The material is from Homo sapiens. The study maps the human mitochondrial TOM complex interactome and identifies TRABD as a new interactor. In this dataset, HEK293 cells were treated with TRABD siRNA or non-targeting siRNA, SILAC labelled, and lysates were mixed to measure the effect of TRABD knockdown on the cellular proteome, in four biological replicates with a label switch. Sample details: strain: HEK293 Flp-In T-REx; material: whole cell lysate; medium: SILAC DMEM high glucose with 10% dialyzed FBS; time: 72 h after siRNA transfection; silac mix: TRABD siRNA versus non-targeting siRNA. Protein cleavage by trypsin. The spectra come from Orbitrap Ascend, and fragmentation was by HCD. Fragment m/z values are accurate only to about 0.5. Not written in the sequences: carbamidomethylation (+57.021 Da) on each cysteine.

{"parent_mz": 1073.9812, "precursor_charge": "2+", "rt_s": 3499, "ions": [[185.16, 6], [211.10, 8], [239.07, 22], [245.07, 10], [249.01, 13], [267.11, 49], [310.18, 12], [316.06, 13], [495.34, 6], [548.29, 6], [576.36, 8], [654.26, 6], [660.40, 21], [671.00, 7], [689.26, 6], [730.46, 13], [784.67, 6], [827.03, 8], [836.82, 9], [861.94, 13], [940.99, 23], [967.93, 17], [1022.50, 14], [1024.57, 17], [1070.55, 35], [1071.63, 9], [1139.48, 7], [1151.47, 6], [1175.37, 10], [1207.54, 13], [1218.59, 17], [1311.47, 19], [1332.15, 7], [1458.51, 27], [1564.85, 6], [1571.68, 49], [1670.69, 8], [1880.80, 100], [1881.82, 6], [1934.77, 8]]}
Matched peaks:
- 1880.80: y15
- 267.11: b2
- 1571.68: y12
- 1458.51: y11
- 940.99: y15²⁺
- 239.07: a2
- 660.40: y5
- 1311.47: y10
- 1022.50: y8
- 249.01: b2-H2O
- 1934.77: a16
- 827.03: y13-H2O²⁺
- 1670.69: y13
- 576.36: b5
- 548.29: a5
- 1151.47: y9
- 185.16: y1
- 689.26: b6
- 1881.82: y15 iso1
Possible peptides:
1. HEPLVLFCESCDTLTCR(+10) - 99%
Elemental formula: C83[13C]6H141N21[15N]4O30S3 | Intensity explained: 62% | Backbone bonds with an ion: 9 of 16 | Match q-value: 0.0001 | Protein: Transcription intermediary factor 1-beta (TRIM28, Q13263) | Observed mass: 2145.948 Da | Order not fixed by the main ion series: H1-E2, P3-L4, S10-D12, T13-C16